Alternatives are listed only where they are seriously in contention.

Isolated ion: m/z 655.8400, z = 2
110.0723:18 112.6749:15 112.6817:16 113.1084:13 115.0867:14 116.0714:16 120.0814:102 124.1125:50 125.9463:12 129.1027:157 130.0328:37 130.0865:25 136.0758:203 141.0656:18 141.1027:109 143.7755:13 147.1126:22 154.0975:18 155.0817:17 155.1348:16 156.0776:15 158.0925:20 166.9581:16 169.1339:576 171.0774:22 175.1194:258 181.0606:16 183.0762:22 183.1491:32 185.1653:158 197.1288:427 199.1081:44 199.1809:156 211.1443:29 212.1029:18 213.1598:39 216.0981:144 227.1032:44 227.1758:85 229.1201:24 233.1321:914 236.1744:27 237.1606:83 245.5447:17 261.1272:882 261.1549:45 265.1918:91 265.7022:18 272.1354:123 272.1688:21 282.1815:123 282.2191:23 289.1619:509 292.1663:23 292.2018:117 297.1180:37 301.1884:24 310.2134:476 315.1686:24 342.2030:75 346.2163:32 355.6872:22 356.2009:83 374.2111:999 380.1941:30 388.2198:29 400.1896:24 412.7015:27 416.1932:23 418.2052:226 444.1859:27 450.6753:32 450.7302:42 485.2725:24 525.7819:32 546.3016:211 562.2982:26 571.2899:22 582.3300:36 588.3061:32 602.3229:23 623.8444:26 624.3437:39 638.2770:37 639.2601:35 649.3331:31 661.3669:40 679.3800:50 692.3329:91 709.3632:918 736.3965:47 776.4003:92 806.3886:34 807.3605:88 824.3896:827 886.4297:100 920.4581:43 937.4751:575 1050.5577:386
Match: M[Oxidation]LLIDYKENR [99%]
Modified residues: oxidation on M1
Precursor error: -3.5 ppm
Matched intensity: 72%
Cleavages seen: 9 of 9
From protein: Plexin-A4 (PLXNA4, Q9HCM2)
Residues: 117-126
Taxon: Homo sapiens
Order not fixed by the main ion series: none
Labelled peaks: y_1 at 175.1194 | y_2 at 289.1619 | y_3 at 418.2052 | y_4 at 546.3016 | y_5 at 709.3632 | y_6 at 824.3896 | y_6^2+ at 412.7015 | y_7 at 937.4751 | y_8 at 1050.5577 | y_8^2+ at 525.7819 | y_9^2+ at 582.3300 | b_2 at 261.1272 | b_3 at 374.2111 | b_5 at 602.3229 | y_1-17 at 158.0925 | y_2-17 at 272.1354 | y_5-17 at 692.3329 | y_6-17 at 807.3605 | b_2-64 at 197.1288 | b_3-64 at 310.2134 | b_3-18 at 356.2009 | a_2 at 233.1321 | a_3 at 346.2163 | parent-64^2+ at 623.8444 | LL-28 internal at 199.1809 | LL internal at 227.1758 | ID internal at 229.1201 | YK internal at 292.1663 | LID internal at 342.2030 | immonium Y at 136.0758 | parent-64^2+ isotope at 624.3437

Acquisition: Sample origin: Homo sapiens. Protease for the digest: trypsin. Spectra were acquired by HCD fragmentation.